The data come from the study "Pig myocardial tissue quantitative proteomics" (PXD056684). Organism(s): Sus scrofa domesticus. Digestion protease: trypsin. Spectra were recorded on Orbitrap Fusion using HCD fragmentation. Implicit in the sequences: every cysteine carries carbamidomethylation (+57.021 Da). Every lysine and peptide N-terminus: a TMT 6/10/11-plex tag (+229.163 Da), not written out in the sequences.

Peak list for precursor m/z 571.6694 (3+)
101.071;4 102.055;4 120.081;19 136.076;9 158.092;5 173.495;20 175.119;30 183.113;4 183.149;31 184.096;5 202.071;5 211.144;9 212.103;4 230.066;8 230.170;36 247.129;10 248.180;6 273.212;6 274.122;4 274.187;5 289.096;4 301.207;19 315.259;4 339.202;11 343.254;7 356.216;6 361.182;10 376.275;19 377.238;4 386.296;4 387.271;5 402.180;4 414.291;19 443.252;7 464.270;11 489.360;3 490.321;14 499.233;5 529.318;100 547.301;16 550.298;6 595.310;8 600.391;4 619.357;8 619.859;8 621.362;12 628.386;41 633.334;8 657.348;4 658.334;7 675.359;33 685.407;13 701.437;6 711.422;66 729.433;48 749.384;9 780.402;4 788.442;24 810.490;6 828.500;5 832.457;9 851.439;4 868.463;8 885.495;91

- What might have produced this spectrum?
  AIDVTVPLQCLVR, confident

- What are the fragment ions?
  529.32: b3; 885.50: y7; 711.42: b5-H2O; 729.43: b5; 628.39: b4; 230.17: cleaved tag; 675.36: y5; 183.15: int. PL-CO; 175.12: y1; 788.44: y6; 414.29: b2; 301.21: b1; 547.30: y4; 339.20: int. PLQ; 211.14: int. PL; 868.46: y7-NH3; 443.25: y7++; 658.33: y5-NH3; 810.49: b6-H2O; 701.44: a5; 273.21: a1; 828.50: b6; 499.23: int. PLQC; 158.09: y1-NH3; 387.27: y3; 274.19: y2; 402.18: int. LQC; 600.39: a4; 386.30: a2; 289.10: int. QC; 101.07: imm(Q); 274.12: int. CL

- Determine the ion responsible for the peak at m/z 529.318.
  Ion: b3. m/z: 529.318. Corresponds to the first 3 residues (AID), charge 1+.

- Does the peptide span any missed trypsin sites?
  None were missed.

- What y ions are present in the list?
  y1, y2, y3, y4, y5, y6 and y7.

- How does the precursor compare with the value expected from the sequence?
  Calculation gives m/z 571.6692, hence an error of +0.4 ppm.